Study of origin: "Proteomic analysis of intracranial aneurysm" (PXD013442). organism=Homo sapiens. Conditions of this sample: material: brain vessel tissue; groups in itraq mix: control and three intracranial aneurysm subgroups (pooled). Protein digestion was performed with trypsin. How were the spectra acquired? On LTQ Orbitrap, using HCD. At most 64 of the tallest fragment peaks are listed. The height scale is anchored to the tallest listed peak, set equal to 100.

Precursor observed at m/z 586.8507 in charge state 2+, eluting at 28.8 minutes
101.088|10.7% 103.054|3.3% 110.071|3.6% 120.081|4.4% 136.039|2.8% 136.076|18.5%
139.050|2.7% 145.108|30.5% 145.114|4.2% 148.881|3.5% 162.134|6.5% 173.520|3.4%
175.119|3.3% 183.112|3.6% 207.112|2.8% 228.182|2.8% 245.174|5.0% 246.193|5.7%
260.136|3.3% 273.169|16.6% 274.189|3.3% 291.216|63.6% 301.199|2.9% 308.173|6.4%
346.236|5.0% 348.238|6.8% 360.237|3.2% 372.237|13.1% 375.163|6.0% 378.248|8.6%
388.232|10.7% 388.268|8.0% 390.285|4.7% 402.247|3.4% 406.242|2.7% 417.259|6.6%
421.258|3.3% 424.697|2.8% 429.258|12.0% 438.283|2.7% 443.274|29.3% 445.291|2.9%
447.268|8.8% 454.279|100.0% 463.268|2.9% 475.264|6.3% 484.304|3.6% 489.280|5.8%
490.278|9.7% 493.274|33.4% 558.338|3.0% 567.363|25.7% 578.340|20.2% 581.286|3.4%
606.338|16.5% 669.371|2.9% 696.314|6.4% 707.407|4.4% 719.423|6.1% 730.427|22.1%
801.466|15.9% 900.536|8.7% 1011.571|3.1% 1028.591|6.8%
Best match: [+144.1021]-QVAYIYK[+144.1021], probability 99%
PTMs: an iTRAQ 4-plex tag on the N-terminus and an iTRAQ 4-plex tag on K7 | Elemental formula: C51[13C]6H89N11[15N]2O13 | Monoisotopic mass: 1171.6845 Da | Precursor error: +2.0 ppm | Explained intensity: 60% | Backbone bonds with an ion: 6 of 6 | Protein's organism: Homo sapiens | Measured neutral mass: 1171.687 Da
Annotation:
101.088|10.7% [?] 103.054|3.3% [?] 110.071|3.6% [?] 120.081|4.4% [?] 136.039|2.8% [?] 136.076|18.5% [imm Y]
139.050|2.7% [?] 145.108|30.5% [intact tag] 145.114|4.2% [?] 148.881|3.5% [?] 162.134|6.5% [?] 173.520|3.4% [?]
175.119|3.3% [?] 183.112|3.6% [?] 207.112|2.8% [?] 228.182|2.8% [?] 245.174|5.0% [a1] 246.193|5.7% [?]
260.136|3.3% [?] 273.169|16.6% [b1] 274.189|3.3% [y1-17] 291.216|63.6% [y1] 301.199|2.9% [?] 308.173|6.4% [?]
346.236|5.0% [?] 348.238|6.8% [?] 360.237|3.2% [?] 372.237|13.1% [b2] 375.163|6.0% [?] 378.248|8.6% [?]
388.232|10.7% [?] 388.268|8.0% [?] 390.285|4.7% [?] 402.247|3.4% [?] 406.242|2.7% [?] 417.259|6.6% [?]
421.258|3.3% [?] 424.697|2.8% [?] 429.258|12.0% [?] 438.283|2.7% [?] 443.274|29.3% [b3] 445.291|2.9% [?]
447.268|8.8% [?] 454.279|100.0% [y2] 463.268|2.9% [?] 475.264|6.3% [?] 484.304|3.6% [?] 489.280|5.8% [?]
490.278|9.7% [?] 493.274|33.4% [?] 558.338|3.0% [?] 567.363|25.7% [y3] 578.340|20.2% [precursor-17^2+] 581.286|3.4% [?]
606.338|16.5% [b4] 669.371|2.9% [?] 696.314|6.4% [?] 707.407|4.4% [?] 719.423|6.1% [b5] 730.427|22.1% [y4]
801.466|15.9% [y5] 900.536|8.7% [y6] 1011.571|3.1% [?] 1028.591|6.8% [?]